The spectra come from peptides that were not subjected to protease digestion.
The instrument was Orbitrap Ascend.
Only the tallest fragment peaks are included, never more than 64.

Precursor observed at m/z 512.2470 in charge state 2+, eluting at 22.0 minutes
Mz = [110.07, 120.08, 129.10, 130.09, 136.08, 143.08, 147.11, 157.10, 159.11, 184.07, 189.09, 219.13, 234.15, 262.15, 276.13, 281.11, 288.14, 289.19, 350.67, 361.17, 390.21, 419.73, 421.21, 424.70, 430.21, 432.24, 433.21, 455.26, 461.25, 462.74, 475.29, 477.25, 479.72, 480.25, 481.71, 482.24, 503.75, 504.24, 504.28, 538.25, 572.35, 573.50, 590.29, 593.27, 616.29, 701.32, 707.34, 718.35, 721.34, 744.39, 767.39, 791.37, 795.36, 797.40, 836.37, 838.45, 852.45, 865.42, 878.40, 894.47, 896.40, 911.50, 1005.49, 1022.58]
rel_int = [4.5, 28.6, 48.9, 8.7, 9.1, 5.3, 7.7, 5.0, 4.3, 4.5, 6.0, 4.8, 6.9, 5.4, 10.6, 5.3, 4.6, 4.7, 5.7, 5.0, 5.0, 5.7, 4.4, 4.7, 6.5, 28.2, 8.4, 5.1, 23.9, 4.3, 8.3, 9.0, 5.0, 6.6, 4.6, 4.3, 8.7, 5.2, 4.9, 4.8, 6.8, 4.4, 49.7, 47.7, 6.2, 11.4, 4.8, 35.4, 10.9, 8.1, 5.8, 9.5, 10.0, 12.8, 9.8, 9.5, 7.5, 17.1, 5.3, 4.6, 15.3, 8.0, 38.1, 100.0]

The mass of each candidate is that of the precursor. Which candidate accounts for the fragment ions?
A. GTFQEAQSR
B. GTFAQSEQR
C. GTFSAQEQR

GTFQEAQSR (A).

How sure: 99%
Ions assigned: 120.08: immonium F; 262.15: y2; 288.14: b3-H2O; 350.67: y6-H2O++; 390.21: y3; 424.70: y7-NH3++; 433.21: y7++; 461.25: y4; 590.29: y5; 701.32: y6-NH3; 718.35: y6; 865.42: y7
Probable co-eluting peptide: KTAEDAKDF (2+, m/z 512.75): 281.11: y2; 480.25: y4; 616.29: b6; 744.39: b7; 795.36: y7; 896.40: y8